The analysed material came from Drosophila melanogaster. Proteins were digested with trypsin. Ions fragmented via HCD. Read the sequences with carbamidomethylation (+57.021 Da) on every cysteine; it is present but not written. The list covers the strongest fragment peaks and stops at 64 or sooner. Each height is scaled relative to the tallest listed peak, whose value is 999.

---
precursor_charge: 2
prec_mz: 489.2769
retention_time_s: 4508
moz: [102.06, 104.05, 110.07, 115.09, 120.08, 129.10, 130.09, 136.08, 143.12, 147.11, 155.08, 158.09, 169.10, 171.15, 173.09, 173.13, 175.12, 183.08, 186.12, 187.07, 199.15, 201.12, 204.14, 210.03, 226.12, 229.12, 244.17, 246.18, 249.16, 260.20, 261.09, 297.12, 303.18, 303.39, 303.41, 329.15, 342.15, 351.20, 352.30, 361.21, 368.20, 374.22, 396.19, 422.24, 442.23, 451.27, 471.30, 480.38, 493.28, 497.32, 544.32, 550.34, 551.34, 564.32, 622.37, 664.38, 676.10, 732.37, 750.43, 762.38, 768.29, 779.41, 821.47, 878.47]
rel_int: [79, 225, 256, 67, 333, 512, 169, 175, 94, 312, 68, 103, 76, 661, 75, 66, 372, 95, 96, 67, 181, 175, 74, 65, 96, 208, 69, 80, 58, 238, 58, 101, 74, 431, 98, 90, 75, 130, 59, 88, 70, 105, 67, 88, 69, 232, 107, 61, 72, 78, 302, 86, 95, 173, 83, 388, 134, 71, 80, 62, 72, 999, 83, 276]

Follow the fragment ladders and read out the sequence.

Precursor (2+) at m/z 489.2769: neutral mass 976.539 Da.

Start at 19.018 (water plus a proton) and follow the y series from the C-terminus:
y1 175.12: +156.10 = R
y3 451.27: +276.15 = a gap that may be L/I + Y (this step gives no order)
y4 550.34: +99.07 = V
y5 664.38: +114.04 = N
y6 779.41: +115.03 = D
y7 878.47: +99.06 = V
End of the y ladder to MH+: 99.08 = V

From these steps alone: VVDNV<gap 276.15>R.

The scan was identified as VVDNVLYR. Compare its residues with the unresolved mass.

276.15 = LY (calculated 276.147)
Peptide mass: 976.534 Da (calculated).

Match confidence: secure
Fragment ions:
mz,ion
175.12,y1
451.27,y3
550.34,y4
664.38,y5
779.41,y6
878.47,y7
199.15,b2
158.09,y1-NH3
762.38,y6-NH3
171.15,a2
329.15,internal VDN
442.23,internal DNVL
136.08,imm. Y